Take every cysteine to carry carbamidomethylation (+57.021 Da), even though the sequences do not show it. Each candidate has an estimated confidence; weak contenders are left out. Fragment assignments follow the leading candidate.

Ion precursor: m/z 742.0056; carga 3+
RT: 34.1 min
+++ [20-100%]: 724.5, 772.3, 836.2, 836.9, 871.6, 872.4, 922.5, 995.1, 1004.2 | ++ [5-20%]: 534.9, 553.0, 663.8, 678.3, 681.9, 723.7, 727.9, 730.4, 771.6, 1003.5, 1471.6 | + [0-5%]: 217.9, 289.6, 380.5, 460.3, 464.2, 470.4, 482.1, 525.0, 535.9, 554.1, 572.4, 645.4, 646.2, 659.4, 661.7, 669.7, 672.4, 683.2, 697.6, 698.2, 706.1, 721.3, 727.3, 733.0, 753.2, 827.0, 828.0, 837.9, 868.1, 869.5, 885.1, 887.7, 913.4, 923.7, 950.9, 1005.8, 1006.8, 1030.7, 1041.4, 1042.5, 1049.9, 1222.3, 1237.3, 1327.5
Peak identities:
m/z 885.1: y7
m/z 1041.4: y9 +GV
m/z 1471.6: y13
m/z 772.3: y14²⁺ +A
m/z 836.2: y15²⁺ +E
m/z 871.6: y16²⁺ +A
m/z 922.5: y17²⁺ +T
m/z 1004.2: y18²⁺ +Y
m/z 669.7: y18³⁺
m/z 217.9: b2 +GC
m/z 482.1: b4 +YT
m/z 553.0: b5 +A
m/z 681.9: b6 +E
m/z 753.2: b7 +A
m/z 727.3: y13-H2O²⁺
m/z 913.4: y17-H2O²⁺
m/z 995.1: y18-H2O²⁺
m/z 534.9: b5-H2O
m/z 525.0: a5
m/z 535.9: b5-H2O iso1
m/z 554.1: b5 iso1
m/z 1042.5: y9 iso1
Peptide candidates:
- GCYTAEAPGFEGVFYDKANK (high, 99%)
Modified residues: only the fixed ones
Molecular formula: C100H142N24O32S
Matched intensity: 63%
Observed mass: 2222.995 Da

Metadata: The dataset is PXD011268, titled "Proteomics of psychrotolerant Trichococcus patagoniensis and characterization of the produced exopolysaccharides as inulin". Material from Trichococcus patagoniensis was analysed. Recorded for this sample: strain: DSM 18806T; material: cells; treatment: growth at 30 °C; extract: French press lysate, in-gel tryptic digest; fraction: gel slice a. The digestion used trypsin. The instrument in this experiment was LTQ Orbitrap; ions were fragmented by CID. The fragment scans are low resolution (about ±0.5 m/z).